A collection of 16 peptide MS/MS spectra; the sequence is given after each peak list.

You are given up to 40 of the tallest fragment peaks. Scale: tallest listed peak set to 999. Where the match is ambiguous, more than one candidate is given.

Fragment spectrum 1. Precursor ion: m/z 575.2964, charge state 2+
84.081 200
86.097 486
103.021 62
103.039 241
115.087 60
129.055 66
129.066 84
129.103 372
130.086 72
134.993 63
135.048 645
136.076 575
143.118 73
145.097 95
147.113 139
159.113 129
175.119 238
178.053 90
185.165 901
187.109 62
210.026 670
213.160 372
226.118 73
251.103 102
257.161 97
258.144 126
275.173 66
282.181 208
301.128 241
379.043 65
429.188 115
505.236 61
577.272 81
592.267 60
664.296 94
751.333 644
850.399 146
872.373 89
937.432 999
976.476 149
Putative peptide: VISVSSNSNSR
Chance of being right: 99%
Modifications: none; Intensity explained: 48%; Taxon: Saccharomyces cerevisiae
Annotated peaks: 86.097 imm(L/I); 159.113 internal SV-28; 175.119 y1; 185.165 a2; 187.109 internal SV; 213.160 b2; 282.181 b3-18; 577.272 y5; 664.296 y6; 751.333 y7; 850.399 y8; 937.432 y9

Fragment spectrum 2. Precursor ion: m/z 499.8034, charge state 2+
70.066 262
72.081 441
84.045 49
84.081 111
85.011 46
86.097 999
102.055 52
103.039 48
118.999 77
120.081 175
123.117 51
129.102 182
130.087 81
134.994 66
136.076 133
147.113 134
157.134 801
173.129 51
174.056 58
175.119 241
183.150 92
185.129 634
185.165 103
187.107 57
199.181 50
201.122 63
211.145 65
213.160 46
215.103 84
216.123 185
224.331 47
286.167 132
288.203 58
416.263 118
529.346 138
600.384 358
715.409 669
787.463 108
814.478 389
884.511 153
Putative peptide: ALVDAIQLR
Chance of being right: 99%
Modifications: none; Intensity explained: 68%; Taxon: Saccharomyces cerevisiae
Annotated peaks: 72.081 imm(V); 84.045 imm(Q-17); 86.097 imm(L/I); 157.134 a2; 175.119 y1; 185.129 b2; 185.165 internal LV-28; 187.107 internal VD-28; 213.160 internal LV; 215.103 internal VD; 288.203 y2; 416.263 y3; 529.346 y4; 600.384 y5; 715.409 y6; 814.478 y7

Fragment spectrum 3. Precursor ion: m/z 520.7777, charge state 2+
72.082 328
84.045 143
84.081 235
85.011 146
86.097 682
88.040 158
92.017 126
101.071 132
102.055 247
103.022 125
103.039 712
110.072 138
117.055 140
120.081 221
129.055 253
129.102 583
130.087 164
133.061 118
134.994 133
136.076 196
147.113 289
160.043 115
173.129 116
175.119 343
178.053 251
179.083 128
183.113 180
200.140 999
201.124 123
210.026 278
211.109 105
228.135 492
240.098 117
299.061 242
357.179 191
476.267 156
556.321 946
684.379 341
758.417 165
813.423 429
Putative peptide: NLEQPLNGR
Chance of being right: 99%
Modifications: none; Intensity explained: 46%; Taxon: Saccharomyces cerevisiae
Annotated peaks: 84.045 imm(E-18); 86.097 imm(L/I); 101.071 imm(Q); 102.055 imm(E); 175.119 y1; 200.140 a2; 211.109 b2-17; 228.135 b2; 357.179 b3; 556.321 y5; 684.379 y6; 813.423 y7

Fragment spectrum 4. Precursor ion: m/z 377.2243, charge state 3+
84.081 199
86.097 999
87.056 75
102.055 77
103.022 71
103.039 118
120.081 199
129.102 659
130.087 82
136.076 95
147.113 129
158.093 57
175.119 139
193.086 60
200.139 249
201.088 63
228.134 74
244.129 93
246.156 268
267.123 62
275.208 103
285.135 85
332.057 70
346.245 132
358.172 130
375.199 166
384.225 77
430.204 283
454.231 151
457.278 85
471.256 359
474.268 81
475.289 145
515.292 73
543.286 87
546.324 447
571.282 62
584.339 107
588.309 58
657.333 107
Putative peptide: DKNLLAEAKK
Chance of being right: 99%
Modifications: none; Intensity explained: 66%; Taxon: Saccharomyces cerevisiae
Annotated peaks: 84.081 imm(K-17); 86.097 imm(L/I); 87.056 imm(N); 102.055 imm(E); 129.102 y1-18; 130.087 y1-17; 147.113 y1; 200.139 internal AK; 201.088 internal AE; 228.134 internal NL; 244.129 b2; 275.208 y2; 346.245 y3; 358.172 b3; 454.231 b4-17; 457.278 y4-18; 471.256 b4; 475.289 y4; 546.324 y5; 584.339 b5

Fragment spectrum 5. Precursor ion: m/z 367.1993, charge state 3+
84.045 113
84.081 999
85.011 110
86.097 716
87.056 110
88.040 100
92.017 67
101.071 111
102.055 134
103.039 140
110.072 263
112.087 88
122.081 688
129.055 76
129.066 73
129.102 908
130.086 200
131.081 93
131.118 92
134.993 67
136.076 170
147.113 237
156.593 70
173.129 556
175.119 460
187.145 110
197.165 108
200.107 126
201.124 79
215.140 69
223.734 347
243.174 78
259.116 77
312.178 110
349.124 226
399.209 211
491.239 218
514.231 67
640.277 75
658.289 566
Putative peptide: KLTVGSDSHR
Chance of being right: 99%
Modifications: none; Intensity explained: 42%; Taxon: Saccharomyces cerevisiae
Annotated peaks: 84.081 imm(K-17); 86.097 imm(L/I); 88.040 imm(D); 110.072 imm(H); 112.087 imm(R-17); 156.593 y2(2+); 175.119 y1; 200.107 y3(2+); 312.178 y2; 399.209 y3; 514.231 y4; 640.277 y6-18; 658.289 y6

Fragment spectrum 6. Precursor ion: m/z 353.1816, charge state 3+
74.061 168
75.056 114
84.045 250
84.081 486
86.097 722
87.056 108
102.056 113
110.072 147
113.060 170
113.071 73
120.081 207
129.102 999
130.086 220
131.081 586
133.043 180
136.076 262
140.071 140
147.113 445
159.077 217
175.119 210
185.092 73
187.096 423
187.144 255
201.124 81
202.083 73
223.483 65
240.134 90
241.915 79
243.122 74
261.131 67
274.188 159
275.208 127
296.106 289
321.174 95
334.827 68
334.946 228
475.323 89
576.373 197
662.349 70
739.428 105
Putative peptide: SAC(cam)YTSLKK
Chance of being right: 99%
Modifications: carbamidomethylation on C3; Intensity explained: 56%; Taxon: Saccharomyces cerevisiae
Annotated peaks: 74.061 y1(2+); 84.081 imm(K-17); 86.097 imm(L/I); 129.102 y1-18; 130.086 y1-17; 131.081 a2; 133.043 imm(C(cam)); 136.076 imm(Y); 147.113 y1; 159.077 b2; 275.208 y2; 475.323 y4; 576.373 y5; 739.428 y6

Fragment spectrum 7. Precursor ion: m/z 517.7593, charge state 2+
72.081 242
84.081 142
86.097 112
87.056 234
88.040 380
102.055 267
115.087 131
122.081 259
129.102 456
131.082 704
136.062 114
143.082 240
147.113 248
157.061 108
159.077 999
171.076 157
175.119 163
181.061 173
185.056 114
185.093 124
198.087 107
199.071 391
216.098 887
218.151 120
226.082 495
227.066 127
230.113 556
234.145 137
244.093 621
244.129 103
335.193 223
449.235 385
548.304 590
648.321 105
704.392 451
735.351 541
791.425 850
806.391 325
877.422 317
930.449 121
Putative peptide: NESGVVNTSK
Chance of being right: 99%
Modifications: none; Intensity explained: 50%; Taxon: Saccharomyces cerevisiae
Annotated peaks: 72.081 imm(V); 84.081 imm(K-17); 87.056 a1; 102.055 imm(E); 129.102 y1-18; 147.113 y1; 216.098 a2; 226.082 b2-18; 227.066 b2-17; 234.145 y2; 244.093 b2; 244.129 internal SGV; 335.193 y3; 449.235 y4; 548.304 y5; 704.392 y7; 791.425 y8

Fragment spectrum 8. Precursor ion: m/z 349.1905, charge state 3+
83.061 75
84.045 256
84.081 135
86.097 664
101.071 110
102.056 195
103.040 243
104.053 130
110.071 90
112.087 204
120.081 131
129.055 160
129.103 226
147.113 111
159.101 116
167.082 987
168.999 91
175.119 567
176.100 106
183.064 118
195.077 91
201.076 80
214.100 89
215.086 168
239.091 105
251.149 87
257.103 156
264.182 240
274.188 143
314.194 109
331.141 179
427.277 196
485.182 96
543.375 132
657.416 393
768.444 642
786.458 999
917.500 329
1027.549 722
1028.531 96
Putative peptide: QMENVLRR
Chance of being right: 99%
Modifications: none; Intensity explained: 51%; Taxon: Saccharomyces cerevisiae
Annotated peaks: 84.045 imm(E-18); 86.097 imm(L/I); 101.071 a1; 102.056 imm(E); 104.053 imm(M); 112.087 imm(R-17); 175.119 y1; 314.194 y2-17; 427.277 y3-17; 485.182 b4-18; 543.375 y4; 657.416 y5; 768.444 y6-18; 786.458 y6; 917.500 y7

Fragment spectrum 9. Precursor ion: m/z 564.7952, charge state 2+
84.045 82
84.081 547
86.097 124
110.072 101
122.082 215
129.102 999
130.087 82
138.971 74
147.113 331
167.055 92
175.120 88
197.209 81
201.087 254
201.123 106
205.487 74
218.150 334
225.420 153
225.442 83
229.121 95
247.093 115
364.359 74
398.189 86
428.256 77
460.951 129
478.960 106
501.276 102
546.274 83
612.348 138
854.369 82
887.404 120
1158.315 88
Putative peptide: KLC(cam)DGHTVAK
Chance of being right: 90%
Modifications: carbamidomethylation on C3; Intensity explained: 56%; Taxon: Saccharomyces cerevisiae
Annotated peaks: 84.081 imm(K-17); 86.097 imm(L/I); 110.072 imm(H); 129.102 y1-18; 130.087 y1-17; 147.113 y1; 201.123 y2-17; 218.150 y2; 612.348 y6; 887.404 y8

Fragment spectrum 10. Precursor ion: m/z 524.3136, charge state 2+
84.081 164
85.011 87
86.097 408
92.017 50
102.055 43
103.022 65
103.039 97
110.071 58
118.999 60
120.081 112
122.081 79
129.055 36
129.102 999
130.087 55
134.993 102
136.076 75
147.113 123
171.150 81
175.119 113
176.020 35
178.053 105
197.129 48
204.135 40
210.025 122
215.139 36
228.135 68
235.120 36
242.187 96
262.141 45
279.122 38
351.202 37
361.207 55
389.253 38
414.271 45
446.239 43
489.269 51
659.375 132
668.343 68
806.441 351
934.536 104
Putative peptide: LKFAVQVDK
Chance of being right: 99%
Modifications: none; Intensity explained: 63%
Annotated peaks: 84.081 imm(K-17); 86.097 imm(L/I); 120.081 imm(F); 129.102 y1-18; 130.087 y1-17; 147.113 y1; 242.187 b2; 262.141 y2; 361.207 y3; 389.253 b3; 446.239 internal FAVQ; 489.269 y4; 659.375 y6; 806.441 y7; 934.536 y8

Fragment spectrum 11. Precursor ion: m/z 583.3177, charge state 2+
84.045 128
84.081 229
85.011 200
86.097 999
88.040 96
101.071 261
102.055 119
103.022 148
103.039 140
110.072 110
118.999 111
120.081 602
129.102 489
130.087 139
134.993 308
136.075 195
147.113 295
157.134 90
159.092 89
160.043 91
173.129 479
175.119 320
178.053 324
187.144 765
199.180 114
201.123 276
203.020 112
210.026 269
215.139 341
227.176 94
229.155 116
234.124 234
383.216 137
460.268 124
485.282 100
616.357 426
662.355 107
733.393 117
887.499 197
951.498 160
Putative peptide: TIAFAGPM(ox)LTK
Chance of being right: 90%
Modifications: oxidation on M8; Intensity explained: 46%; Taxon: Saccharomyces cerevisiae
Annotated peaks: 84.081 imm(K-17); 86.097 imm(L/I); 120.081 imm(F); 129.102 y1-18; 130.087 y1-17; 147.113 y1; 187.144 a2; 215.139 b2; 662.355 y6; 733.393 y7; 887.499 y9-64; 951.498 y9

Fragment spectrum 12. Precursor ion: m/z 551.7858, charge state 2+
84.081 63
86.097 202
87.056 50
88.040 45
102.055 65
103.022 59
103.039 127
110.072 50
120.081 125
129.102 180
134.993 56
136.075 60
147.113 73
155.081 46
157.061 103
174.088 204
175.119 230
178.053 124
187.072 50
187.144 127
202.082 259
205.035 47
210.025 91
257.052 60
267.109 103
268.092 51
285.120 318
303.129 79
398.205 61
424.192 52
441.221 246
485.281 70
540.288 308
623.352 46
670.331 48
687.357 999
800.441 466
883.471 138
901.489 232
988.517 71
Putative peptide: NSTIFVHER
Chance of being right: 99%
Modifications: none; Intensity explained: 74%
Annotated peaks: 86.097 imm(L/I); 87.056 a1; 102.055 imm(E); 110.072 imm(H); 120.081 imm(F); 174.088 a2; 175.119 y1; 202.082 b2; 267.109 internal HE; 285.120 b3-18; 303.129 b3; 398.205 b4-18; 424.192 y3-17; 441.221 y3; 540.288 y4; 670.331 y5-17; 687.357 y5; 800.441 y6; 883.471 y7-18; 901.489 y7; 988.517 y8

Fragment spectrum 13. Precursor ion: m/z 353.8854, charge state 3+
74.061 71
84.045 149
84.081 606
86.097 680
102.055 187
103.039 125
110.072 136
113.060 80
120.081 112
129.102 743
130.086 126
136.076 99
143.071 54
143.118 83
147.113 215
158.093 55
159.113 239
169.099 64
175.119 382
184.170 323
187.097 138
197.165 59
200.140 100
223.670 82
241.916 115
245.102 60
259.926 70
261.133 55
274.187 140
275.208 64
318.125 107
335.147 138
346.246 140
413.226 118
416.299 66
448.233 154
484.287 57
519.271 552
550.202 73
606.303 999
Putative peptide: KITEELAKK
Chance of being right: 90%
Modifications: none; Intensity explained: 38%; Taxon: Saccharomyces cerevisiae
Annotated peaks: 74.061 y1(2+); 84.045 imm(E-18); 84.081 imm(K-17); 86.097 imm(L/I); 102.055 imm(E); 129.102 y1-18; 130.086 y1-17; 147.113 y1; 275.208 y2; 346.246 y3

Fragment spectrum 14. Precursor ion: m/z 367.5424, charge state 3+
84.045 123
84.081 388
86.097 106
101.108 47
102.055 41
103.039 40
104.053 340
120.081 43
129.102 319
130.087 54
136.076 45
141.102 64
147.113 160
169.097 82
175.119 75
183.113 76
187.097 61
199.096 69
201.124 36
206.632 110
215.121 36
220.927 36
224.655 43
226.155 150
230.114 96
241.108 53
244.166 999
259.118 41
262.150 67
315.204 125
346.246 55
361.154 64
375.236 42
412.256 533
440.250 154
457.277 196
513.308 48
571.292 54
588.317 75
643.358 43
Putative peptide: KVTQMTPAPK
Chance of being right: 99%
Modifications: none; Intensity explained: 83%; Taxon: Saccharomyces cerevisiae
Annotated peaks: 84.045 imm(Q-17); 84.081 imm(K-17); 101.108 a1; 104.053 imm(M); 129.102 y1-18; 130.087 y1-17; 141.102 internal PA-28; 147.113 y1; 169.097 internal PA; 183.113 internal VT-18; 201.124 internal VT; 206.632 y4(2+); 226.155 y2-18; 230.114 internal TQ; 244.166 y2; 315.204 y3; 361.154 internal TQM; 412.256 y4; 440.250 b4-17; 457.277 b4; 513.308 y5; 571.292 b5-17; 588.317 b5

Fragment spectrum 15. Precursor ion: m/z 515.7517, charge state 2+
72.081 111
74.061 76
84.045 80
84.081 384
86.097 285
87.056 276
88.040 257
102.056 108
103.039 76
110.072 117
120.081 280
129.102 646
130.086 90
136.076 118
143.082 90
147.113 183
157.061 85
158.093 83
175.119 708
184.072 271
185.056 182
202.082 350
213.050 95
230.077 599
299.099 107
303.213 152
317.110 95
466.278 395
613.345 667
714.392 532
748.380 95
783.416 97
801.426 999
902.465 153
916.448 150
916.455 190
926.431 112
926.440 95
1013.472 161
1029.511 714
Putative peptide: NDSTFYKR
Chance of being right: 99%
Modifications: none; Intensity explained: 63%; Taxon: Saccharomyces cerevisiae
Annotated peaks: 74.061 imm(T); 84.081 imm(K-17); 87.056 a1; 88.040 imm(D); 120.081 imm(F); 136.076 imm(Y); 158.093 y1-17; 175.119 y1; 202.082 a2; 213.050 b2-17; 230.077 b2; 299.099 b3-18; 303.213 y2; 317.110 b3; 466.278 y3; 613.345 y4; 714.392 y5; 783.416 y6-18; 801.426 y6; 916.455 y7

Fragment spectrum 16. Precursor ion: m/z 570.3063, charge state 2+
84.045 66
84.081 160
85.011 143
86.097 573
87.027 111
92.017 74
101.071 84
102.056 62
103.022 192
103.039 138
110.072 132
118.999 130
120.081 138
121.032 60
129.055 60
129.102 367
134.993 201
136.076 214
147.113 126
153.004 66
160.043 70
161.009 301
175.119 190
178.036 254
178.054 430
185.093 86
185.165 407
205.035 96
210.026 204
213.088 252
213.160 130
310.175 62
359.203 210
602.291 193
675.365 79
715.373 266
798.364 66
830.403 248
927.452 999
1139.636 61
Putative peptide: VLPDLNEPSR
Chance of being right: 99%
Modifications: none; Intensity explained: 48%; Taxon: Saccharomyces cerevisiae
Annotated peaks: 84.045 imm(E-18); 86.097 imm(L/I); 102.056 imm(E); 175.119 y1; 185.093 internal PS; 185.165 a2; 213.088 internal PD; 213.160 b2; 359.203 y3; 602.291 y5; 715.373 y6; 830.403 y7; 927.452 y8

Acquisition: Species listed for the study: Chlamydomonas reinhardtii and Saccharomyces cerevisiae. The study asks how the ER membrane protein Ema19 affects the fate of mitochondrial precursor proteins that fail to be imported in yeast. Yeast grown in full glucose medium, glass-bead lysis, GFP-Trap pull-down, on-bead trypsin digest, C18 stage tips; 30 cm C18 column, 90 min gradient, Q Exactive HF, data-dependent top15 HCD. enzyme=trypsin. Source instrument: Q Exactive HF. These are deconvoluted peaks, so an ion of higher charge, the precursor included, can appear at its 1+ m/z.